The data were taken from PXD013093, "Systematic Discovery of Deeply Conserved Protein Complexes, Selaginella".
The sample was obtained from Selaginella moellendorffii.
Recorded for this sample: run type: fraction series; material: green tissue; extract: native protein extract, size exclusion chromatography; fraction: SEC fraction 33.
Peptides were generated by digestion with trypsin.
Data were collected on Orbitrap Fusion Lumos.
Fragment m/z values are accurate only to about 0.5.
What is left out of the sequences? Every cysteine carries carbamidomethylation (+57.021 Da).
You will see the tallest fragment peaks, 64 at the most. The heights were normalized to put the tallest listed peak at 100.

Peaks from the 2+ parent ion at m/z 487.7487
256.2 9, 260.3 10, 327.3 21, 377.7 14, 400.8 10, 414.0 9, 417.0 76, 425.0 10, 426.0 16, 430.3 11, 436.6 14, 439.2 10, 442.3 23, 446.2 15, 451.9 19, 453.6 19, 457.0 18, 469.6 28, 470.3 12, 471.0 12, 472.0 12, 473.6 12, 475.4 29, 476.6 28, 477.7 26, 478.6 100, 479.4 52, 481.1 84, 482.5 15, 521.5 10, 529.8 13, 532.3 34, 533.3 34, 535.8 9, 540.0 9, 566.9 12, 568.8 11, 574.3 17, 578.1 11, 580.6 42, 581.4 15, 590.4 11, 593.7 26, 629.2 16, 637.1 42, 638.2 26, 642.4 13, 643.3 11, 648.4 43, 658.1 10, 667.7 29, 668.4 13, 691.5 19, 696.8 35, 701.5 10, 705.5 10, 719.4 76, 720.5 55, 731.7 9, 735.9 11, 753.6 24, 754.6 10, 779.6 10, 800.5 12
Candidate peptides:
1) AAIADGSDVR [0.99]
Molecular formula: C39H67N13O16
Share of listed intensity explained: 27%
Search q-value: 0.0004
Measured neutral mass: 973.483 Da
Order not fixed by the main ion series: G6-V9
Fragment ions: b3 256.2, b4 327.3, y8 2+ 417.0, b5 442.3, precursor-H2O 2+ 478.6, y5 533.3, y6 648.4, y7 719.4, b9 800.5